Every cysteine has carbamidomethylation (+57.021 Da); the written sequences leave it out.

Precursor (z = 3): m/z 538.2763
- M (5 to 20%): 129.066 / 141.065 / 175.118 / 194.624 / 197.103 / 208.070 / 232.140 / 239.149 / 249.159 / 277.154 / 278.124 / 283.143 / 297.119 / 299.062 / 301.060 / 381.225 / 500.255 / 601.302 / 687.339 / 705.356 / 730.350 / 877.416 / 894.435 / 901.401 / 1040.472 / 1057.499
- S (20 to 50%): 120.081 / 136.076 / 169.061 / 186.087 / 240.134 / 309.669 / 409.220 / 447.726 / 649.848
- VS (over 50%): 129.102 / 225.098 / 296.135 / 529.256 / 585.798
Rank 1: EGQKIYFETERGR - near certain, 99%
Calculated monoisotopic mass: 1611.8005 Da
Bond coverage: 8 of 12
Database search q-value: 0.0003
Protein match: Cold-shock DNA-binding protein family (SAMN04488557_2673, A0A1I7NPY7)
Position in protein: 44-56
Residues the ladder does not order: E1-Q3, F7-E8, T9-E10
Fragment annotation:
  175.118 y(1) +R
  232.140 y(2) +G
  194.624 y(3)^2 +R
  309.669 y(5)^2 +TE
  894.435 y(7) +FE
  447.726 y(7)^2
  1057.499 y(8) +Y
  529.256 y(8)^2
  585.798 y(9)^2 +I
  649.848 y(10)^2 +K
  500.255 y(4)-NH3
  601.302 y(5)-NH3
  730.350 y(6)-NH3
  877.416 y(7)-NH3
  1040.472 y(8)-NH3
  705.356 y(11)-NH3^2
  169.061 b(2)-H2O
  297.119 b(3)-H2O
  186.087 internal-GQ
  249.159 internal-IY-CO
  277.154 internal-IY
  120.081 Imm-F
  136.076 Imm-Y

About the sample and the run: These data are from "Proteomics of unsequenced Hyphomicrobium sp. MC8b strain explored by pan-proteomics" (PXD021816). The sample derives from Hyphomicrobium sp. MC8b. Sample details: strain: MC8b; material: cells; medium: mineral minimal medium; time: exponential phase; genome: PRJEB40967. For digestion, trypsin was used. Instrument of acquisition: Q Exactive HF.